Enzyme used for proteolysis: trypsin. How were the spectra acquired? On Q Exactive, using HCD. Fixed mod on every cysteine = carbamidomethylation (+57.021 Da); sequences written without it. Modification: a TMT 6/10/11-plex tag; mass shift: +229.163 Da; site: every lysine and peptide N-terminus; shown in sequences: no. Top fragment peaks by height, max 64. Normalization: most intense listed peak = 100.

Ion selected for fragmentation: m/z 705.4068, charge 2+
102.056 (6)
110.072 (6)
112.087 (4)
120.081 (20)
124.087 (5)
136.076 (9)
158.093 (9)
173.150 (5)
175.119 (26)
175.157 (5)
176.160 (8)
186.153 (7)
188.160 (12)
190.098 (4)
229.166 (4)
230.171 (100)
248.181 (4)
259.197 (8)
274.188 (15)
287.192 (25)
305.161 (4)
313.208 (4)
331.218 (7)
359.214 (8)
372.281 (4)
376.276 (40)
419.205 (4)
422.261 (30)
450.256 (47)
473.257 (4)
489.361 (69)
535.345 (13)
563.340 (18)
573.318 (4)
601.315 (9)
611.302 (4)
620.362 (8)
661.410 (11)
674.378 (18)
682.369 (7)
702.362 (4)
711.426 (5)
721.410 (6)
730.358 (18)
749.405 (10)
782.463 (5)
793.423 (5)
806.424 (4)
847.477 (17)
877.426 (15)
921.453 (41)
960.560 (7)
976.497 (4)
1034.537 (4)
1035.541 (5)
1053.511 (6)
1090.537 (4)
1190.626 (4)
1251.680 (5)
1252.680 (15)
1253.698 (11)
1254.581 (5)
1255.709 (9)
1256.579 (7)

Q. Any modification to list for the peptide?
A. None.

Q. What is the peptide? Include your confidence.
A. {"GYIGEGDIK": 0.99}

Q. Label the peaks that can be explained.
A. 102.056 [imm. E], 136.076 [imm. Y], 230.171 [cleaved tag], 259.197 [a1], 287.192 [b1], 376.276 [y1], 422.261 [a2], 450.256 [b2], 489.361 [y2], 535.345 [a3], 563.340 [b3], 620.362 [b4], 661.410 [y4], 721.410 [a5], 749.405 [b5], 806.424 [b6], 847.477 [y6], 921.453 [b7], 960.560 [y7], 1034.537 [b8], 1035.541 [b8 13C]

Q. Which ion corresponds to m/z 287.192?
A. m/z 287.192: b1, the first residue (G), charge 1+.